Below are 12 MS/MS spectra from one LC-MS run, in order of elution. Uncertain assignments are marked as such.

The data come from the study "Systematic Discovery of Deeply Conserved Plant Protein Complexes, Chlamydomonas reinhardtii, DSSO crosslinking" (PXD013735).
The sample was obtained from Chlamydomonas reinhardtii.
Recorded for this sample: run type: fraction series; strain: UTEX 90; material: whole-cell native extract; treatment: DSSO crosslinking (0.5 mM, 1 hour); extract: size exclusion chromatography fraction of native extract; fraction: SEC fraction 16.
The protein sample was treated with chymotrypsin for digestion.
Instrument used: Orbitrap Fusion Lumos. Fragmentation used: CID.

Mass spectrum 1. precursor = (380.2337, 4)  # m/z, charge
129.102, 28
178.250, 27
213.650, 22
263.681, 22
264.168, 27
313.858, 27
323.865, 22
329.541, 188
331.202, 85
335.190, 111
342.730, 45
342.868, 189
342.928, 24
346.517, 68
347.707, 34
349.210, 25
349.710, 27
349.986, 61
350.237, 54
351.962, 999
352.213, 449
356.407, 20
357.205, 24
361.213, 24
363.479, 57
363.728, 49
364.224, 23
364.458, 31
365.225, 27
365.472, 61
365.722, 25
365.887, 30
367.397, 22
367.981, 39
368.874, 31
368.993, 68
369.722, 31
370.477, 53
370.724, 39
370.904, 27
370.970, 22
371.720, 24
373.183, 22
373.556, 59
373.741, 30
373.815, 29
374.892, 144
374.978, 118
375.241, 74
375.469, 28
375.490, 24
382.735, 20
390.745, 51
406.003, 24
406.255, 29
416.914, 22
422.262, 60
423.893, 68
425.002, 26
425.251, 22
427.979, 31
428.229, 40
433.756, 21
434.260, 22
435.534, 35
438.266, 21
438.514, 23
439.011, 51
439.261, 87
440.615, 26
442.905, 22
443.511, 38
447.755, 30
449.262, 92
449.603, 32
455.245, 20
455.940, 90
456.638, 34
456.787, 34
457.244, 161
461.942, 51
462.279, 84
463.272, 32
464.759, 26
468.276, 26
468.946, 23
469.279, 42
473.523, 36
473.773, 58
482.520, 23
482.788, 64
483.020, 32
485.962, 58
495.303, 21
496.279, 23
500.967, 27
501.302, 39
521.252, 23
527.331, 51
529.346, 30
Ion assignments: y5 (527.331), y5^2 (264.168), y7^2 (390.745), y8^2 (434.260), y9^2 (482.788), y11^3 (416.914), y12^3 (468.946), y12^4 (351.962), b3^2 (213.650), b6^2 (369.722), b8^3 (331.202), y8-H2O^2 (425.251), y12^4 isotope (352.213)
Rank 1: LRRQPSPRPAARL
P(correct): 90%
Formula: C65H116N26O16; Mass error: -0.4 ppm; Measured neutral mass: 1516.906 Da

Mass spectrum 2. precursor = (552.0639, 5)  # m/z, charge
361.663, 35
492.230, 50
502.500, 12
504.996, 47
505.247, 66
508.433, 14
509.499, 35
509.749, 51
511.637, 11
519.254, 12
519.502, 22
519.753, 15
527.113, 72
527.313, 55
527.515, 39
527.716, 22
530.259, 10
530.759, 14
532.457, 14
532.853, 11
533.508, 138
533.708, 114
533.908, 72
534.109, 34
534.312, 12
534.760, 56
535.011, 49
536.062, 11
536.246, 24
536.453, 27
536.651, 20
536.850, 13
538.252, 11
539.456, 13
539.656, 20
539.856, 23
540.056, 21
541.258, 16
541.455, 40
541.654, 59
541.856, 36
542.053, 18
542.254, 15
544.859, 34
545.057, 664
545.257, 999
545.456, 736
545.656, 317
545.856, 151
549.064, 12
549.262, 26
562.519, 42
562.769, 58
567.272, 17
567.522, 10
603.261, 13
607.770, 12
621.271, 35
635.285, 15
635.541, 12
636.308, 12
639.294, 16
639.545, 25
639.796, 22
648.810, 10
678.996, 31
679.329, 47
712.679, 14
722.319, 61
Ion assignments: y4 (492.230), y5 (621.271), y6 (722.319), y6^2 (361.663), b18^3 (636.308), b19^3 (678.996), b20^3 (712.679), y5-H2O (603.261), b19^3 isotope (679.329)
Rank 1: ALKEGSRDSADKDM(ox)VVSTQTEEKSE
P(correct): 60%
Measured neutral mass: 2755.283 Da

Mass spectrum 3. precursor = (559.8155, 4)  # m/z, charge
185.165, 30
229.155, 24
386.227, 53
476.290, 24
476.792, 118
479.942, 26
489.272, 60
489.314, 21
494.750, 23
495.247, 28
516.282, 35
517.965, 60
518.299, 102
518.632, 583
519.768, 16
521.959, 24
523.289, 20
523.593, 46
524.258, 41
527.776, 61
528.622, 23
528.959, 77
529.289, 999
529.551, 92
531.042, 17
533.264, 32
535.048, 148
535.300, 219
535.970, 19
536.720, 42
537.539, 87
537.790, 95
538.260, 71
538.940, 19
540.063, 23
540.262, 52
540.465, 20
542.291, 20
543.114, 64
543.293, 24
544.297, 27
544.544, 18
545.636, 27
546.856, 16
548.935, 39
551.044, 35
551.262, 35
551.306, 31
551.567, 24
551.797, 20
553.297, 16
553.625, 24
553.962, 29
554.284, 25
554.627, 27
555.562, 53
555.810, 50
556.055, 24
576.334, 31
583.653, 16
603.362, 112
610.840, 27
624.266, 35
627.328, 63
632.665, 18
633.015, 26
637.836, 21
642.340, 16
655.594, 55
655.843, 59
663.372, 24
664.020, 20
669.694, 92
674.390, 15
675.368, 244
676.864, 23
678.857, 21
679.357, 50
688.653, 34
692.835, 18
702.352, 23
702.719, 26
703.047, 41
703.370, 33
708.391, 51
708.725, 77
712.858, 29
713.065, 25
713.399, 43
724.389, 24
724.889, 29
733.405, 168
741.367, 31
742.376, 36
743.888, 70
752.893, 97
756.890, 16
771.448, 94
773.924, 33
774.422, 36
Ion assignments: y4 (489.314), y5 (603.362), y6 (674.390), y7 (771.448), y7^2 (386.227), y9^2 (543.293), y11^2 (678.857), y17^3 (675.368), y18^3 (708.391), b10^2 (576.334), b12^2 (733.405), b12^3 (489.272), b12-NH3^2 (724.889), a2 (185.165), p-NH3^4 (555.562), p-NH3^4 isotope (555.810), y18^3 isotope (708.725)
Rank 1: LVQRPKSARDWQPANKRSV
P(correct): 90%
Formula: C97H162N34O27; Mass error: -0.9 ppm; Measured neutral mass: 2235.233 Da

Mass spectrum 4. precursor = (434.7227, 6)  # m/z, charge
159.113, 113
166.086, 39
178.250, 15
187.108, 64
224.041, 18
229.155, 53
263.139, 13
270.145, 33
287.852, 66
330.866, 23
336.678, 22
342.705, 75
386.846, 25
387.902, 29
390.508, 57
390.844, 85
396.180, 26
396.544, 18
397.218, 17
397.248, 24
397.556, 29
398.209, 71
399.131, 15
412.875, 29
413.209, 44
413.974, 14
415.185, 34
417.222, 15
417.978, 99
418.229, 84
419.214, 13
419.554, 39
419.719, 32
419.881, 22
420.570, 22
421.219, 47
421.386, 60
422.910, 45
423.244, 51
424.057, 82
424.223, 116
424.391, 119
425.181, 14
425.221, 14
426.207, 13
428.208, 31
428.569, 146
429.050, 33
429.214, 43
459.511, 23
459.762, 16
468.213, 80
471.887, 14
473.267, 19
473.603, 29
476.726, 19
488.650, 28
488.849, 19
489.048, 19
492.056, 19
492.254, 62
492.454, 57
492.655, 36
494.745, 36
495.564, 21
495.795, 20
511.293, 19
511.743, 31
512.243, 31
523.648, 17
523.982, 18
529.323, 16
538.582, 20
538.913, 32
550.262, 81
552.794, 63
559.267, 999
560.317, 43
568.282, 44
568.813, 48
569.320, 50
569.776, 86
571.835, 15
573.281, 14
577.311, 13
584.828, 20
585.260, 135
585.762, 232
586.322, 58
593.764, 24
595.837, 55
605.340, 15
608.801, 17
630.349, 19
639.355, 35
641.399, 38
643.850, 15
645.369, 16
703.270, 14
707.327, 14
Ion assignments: y1 (166.086), y7^3 (287.852), y8^2 (495.795), y8^3 (330.866), y9^2 (560.317), y10^2 (595.837), y10^3 (397.556), y11^2 (645.369), y13^3 (473.267), b7^2 (468.213), b9^2 (593.764), b9^3 (396.180), b10^3 (415.185), b12^2 (707.327), b12^3 (471.887), b13^3 (495.564), b14^3 (538.582), p-CH4SO^6 (424.057), p-CH4SO^6 isotope (424.223), p-CH4SO^6 2nd isotope (424.391), y13^3 isotope (473.603), b14^3 isotope (538.913)
Rank 1: M(ox)SIRC(cam)RDNHGAVAEEALRRAKF
P(correct): 90%
Formula: C107H179N39O33S2; Mass error: -1.7 ppm; Measured neutral mass: 2602.293 Da

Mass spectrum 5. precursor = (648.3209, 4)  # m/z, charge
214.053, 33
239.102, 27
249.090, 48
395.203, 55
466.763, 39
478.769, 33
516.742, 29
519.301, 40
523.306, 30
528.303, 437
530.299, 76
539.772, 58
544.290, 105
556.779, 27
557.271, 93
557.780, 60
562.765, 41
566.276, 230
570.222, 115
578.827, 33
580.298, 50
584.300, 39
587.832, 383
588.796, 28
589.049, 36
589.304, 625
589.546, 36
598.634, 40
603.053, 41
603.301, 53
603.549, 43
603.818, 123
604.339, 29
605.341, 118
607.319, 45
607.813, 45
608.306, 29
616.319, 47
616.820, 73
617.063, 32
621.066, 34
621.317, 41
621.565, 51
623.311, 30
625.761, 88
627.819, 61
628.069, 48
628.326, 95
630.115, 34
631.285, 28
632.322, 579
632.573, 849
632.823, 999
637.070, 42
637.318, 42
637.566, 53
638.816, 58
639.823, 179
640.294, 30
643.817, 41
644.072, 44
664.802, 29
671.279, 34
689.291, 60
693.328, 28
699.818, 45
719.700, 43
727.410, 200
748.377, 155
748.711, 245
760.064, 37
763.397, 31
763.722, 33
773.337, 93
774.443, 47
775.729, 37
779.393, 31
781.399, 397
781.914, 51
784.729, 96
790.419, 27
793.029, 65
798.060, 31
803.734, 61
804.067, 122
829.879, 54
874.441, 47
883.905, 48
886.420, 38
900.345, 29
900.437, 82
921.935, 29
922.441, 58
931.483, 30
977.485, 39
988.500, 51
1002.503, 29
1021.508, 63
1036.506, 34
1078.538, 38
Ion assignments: y2 (239.102), y7 (900.345), y12^2 (699.818), y13^2 (773.337), y14^2 (829.879), y15^2 (886.420), y16^2 (921.935), y19^2 (1078.538), y20^3 (748.377), y21^3 (781.399), b2 (249.090), b9^2 (466.763), b10^2 (523.306), b15^2 (781.914), b17^3 (607.319), b21^3 (784.729), b22^3 (803.734), p-CH4SO^4 (632.322), p-H2O^4 (643.817), p-NH3^4 (644.072), p-CH4SO^4 isotope (632.573), p-CH4SO^4 2nd isotope (632.823), y20^3 isotope (748.711), b22^3 isotope (804.067), y16^2 isotope (922.441)
Rank 1: TM(ox)VSGKKALIM(ox)AGLEKERC(cam)SEGY
P(correct): 90%
Formula: C108H184N30O37S3; Mass error: -2.2 ppm; Measured neutral mass: 2589.254 Da

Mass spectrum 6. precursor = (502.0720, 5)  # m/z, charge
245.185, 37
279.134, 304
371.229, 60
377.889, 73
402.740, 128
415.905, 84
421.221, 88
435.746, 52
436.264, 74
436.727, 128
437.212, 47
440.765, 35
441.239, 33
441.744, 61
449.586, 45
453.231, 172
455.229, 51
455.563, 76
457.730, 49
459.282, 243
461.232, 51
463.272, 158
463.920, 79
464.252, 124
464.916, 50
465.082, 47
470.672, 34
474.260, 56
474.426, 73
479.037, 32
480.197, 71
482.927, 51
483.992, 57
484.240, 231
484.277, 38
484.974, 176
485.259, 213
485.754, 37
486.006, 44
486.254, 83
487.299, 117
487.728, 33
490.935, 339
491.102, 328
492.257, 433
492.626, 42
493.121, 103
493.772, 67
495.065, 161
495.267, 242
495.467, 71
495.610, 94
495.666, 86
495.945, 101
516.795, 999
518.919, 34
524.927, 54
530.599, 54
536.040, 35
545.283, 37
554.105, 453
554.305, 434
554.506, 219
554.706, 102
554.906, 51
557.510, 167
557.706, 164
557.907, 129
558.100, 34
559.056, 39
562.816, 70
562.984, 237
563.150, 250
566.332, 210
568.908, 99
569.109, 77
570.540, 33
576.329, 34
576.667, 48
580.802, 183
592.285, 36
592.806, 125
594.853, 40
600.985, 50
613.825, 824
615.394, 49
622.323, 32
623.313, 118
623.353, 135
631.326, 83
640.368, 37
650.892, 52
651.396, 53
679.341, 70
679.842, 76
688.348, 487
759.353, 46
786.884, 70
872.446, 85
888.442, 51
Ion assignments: y7^2 (402.740), y8^2 (459.282), y9^2 (516.795), y10^2 (566.332), y10^3 (377.889), y11^2 (623.353), y11^3 (415.905), y12^3 (449.586), b9^2 (545.283), b10^2 (580.802), b11^2 (631.326), b11^3 (421.221), b12^2 (688.348), b13^3 (492.257), b14^3 (530.599), b8-H2O^2 (485.754), b11-H2O^2 (622.323), b12-H2O^2 (679.341), b14-NH3^2 (786.884), internal EEKV (486.254), b12-H2O^2 isotope (679.842)
Rank 1: KQVM(ox)EEKVTATNVDIARVAPKY
P(correct): 90%
Formula: C109H184N30O35S; Mass error: -1.0 ppm; Measured neutral mass: 2505.324 Da

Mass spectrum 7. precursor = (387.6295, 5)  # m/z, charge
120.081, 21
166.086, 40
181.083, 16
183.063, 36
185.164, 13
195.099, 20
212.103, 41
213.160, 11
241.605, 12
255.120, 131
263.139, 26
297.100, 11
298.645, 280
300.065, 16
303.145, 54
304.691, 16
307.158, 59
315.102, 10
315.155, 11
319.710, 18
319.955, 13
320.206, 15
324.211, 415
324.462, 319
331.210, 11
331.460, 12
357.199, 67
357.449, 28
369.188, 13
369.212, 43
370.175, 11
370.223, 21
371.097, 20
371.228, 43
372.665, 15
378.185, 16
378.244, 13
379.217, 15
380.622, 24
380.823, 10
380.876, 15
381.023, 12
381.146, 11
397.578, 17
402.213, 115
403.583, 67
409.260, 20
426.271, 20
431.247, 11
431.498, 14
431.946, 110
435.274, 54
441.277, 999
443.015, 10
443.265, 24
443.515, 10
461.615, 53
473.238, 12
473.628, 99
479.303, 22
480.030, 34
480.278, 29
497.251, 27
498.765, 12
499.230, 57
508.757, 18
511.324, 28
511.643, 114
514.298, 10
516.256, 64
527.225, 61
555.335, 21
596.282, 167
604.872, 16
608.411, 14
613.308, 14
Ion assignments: y1 (166.086), y2 (303.145), y3 (402.213), y4 (516.256), y5 (613.308), y5^2 (307.158), b2 (213.160), b12^2 (604.872), b12^3 (403.583), b13^3 (441.277), b14^3 (473.628), b15^3 (511.643), y4-NH3 (499.230), y5-NH3 (596.282), y5-NH3^2 (298.645), a2 (185.164), internal PN (212.103), immonium F (120.081)
Rank 1: VIKPGKGTKLGEIPNVHF
P(correct): 90%
Formula: C90H148N24O23; Mass error: -2.0 ppm; Measured neutral mass: 1933.111 Da

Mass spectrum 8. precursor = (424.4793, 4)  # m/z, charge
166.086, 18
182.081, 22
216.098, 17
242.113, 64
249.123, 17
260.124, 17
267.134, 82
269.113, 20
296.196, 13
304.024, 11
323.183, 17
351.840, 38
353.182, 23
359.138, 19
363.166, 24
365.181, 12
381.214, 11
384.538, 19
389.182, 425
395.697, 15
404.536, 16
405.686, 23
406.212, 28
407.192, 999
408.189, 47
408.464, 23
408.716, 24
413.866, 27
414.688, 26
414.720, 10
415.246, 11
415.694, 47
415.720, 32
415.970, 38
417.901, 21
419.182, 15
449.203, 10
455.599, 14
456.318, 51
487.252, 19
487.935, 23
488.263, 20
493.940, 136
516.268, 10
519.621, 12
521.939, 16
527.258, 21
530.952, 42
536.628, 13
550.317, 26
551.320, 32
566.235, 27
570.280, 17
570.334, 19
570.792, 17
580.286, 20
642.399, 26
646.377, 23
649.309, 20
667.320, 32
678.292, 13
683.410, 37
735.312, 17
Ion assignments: y4 (456.318), y5 (642.399), y12^3 (455.599), y13^3 (493.940), y14^3 (536.628), b2 (216.098), b10^2 (527.258), b10^3 (351.840), b11^3 (413.866), b14^3 (521.939)
Rank 1: SQDASRAHVTWPKVL
P(correct): 90%
Formula: C75H119N23O22; Mass error: -1.1 ppm; Measured neutral mass: 1693.888 Da

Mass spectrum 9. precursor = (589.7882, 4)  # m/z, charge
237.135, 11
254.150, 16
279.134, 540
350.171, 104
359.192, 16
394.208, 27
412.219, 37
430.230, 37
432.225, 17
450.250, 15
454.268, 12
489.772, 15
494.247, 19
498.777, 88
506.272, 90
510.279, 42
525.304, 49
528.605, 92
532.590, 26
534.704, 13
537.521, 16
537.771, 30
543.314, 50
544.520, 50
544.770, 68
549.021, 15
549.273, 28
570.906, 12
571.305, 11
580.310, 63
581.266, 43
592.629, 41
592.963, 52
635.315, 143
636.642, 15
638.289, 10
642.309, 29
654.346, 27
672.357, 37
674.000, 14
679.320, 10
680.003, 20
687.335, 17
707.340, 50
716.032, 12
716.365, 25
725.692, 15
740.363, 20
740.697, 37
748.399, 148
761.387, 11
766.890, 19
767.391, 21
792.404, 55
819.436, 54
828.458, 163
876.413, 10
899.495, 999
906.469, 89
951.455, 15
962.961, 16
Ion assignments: y3 (432.225), y6 (761.387), y7 (876.413), y12^2 (716.365), y13^2 (766.890), y15^3 (592.629), y18^3 (707.340), y19^3 (740.363), b2 (237.135), b5 (581.266), b6 (638.289), b13^3 (494.247), b14^3 (532.590), b17^2 (962.961), b17^3 (642.309), b18^3 (680.003), b19^3 (725.692), y15^3 isotope (592.963), y19^3 isotope (740.697), y13^2 isotope (767.391)
Rank 1: HVTQDGWTKVRGDDISELHY
P(correct): 90%
Formula: C103H154N30O34; Mass error: -0.3 ppm; Measured neutral mass: 2355.124 Da

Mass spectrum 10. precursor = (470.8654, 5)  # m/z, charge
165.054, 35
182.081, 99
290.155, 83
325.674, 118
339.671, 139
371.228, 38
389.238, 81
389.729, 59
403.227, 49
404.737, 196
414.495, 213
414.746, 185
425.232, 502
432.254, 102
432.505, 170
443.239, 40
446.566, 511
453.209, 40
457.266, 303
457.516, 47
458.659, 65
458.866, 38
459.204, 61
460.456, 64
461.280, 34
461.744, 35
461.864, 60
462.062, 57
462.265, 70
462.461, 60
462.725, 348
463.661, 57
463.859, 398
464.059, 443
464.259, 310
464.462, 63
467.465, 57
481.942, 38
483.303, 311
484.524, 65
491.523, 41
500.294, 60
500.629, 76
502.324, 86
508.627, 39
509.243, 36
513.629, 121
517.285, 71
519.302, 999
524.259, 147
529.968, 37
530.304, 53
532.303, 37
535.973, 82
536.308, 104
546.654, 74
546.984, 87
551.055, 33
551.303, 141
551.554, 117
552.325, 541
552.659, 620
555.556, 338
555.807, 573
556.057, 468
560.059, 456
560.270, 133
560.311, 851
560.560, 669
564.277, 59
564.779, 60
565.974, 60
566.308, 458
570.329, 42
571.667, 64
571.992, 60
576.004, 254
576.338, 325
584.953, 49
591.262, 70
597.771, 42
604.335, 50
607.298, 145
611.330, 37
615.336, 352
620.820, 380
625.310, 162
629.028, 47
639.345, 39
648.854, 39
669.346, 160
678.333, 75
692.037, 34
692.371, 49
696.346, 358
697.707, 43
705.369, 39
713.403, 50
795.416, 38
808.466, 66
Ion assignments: y3 (389.238), y4 (502.324), y13^3 (500.294), y14^3 (519.302), y15^3 (552.325), y16^3 (576.004), b4 (524.259), b5 (625.310), b6 (696.346), b7 (795.416), b11^2 (604.335), b11^3 (403.227), b15^3 (535.973), b19^3 (697.707), y3-H2O (371.228), y8-NH3^2 (464.259), b5-H2O (607.298), b6-H2O (678.333), b6-H2O^2 (339.671), b10-H2O^2 (517.285), p-NH3^5 (467.465), y13^3 isotope (500.629), b15^3 isotope (536.308), y15^3 isotope (552.659), y16^3 isotope (576.338)
Rank 1: RYFGTAVGKARQAAKNEIEKL
P(correct): 99%
Formula: C104H172N32O30; Mass error: -0.5 ppm; Measured neutral mass: 2349.291 Da

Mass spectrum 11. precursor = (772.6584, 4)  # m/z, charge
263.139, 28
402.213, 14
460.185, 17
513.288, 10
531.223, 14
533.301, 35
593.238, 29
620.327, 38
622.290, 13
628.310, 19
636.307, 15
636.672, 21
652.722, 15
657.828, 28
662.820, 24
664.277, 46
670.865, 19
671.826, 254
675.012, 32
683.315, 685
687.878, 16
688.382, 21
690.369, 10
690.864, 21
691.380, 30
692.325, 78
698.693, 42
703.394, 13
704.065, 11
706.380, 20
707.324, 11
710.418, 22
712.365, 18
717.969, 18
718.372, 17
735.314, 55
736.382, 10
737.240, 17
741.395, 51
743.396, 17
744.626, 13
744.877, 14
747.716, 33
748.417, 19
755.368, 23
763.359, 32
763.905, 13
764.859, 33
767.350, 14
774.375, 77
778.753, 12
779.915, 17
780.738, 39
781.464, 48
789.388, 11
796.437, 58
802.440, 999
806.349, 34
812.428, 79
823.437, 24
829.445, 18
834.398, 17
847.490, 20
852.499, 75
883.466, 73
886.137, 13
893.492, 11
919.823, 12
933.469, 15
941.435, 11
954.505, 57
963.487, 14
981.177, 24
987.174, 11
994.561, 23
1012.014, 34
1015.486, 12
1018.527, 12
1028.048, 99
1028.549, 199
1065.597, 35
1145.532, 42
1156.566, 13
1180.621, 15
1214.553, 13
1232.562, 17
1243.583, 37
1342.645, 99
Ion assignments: y6 (620.327), y7 (748.417), y8 (847.490), y9 (994.561), y10 (1065.597), y11 (1180.621), y19^3 (703.394), y22^3 (802.440), b5 (683.315), b16^2 (954.505), b16^3 (636.672), b17^2 (1012.014), b17^3 (675.012), b18^3 (698.693), b19^3 (747.716), b20^3 (780.738), b21^3 (823.437), b26^3 (981.177)
Rank 1: RYFTDPAERESVKKSIDAFVKSVTGEK
P(correct): 90%
Formula: C137H219N37O44; Mass error: +0.3 ppm; Measured neutral mass: 3086.604 Da

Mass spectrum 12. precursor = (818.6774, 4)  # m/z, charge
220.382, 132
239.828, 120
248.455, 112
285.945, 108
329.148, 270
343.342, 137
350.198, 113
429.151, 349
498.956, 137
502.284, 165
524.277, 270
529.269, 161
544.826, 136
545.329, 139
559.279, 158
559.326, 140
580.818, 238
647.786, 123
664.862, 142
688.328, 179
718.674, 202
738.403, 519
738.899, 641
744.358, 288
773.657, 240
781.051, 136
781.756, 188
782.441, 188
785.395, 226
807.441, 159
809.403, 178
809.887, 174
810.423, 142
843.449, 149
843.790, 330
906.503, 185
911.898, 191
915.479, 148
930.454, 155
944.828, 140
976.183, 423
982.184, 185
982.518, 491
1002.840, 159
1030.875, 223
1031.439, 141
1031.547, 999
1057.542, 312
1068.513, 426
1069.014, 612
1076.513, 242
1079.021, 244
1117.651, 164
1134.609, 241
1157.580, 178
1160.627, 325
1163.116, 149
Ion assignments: y2 (329.148), y4 (529.269), y7 (744.358), y9 (930.454), y11 (1157.580), b12 (1160.627)
Rank 1: VPVPDSANLGPLPAFPSPASSIQVVSGSASIFY
P(correct): 60%
Measured neutral mass: 3270.680 Da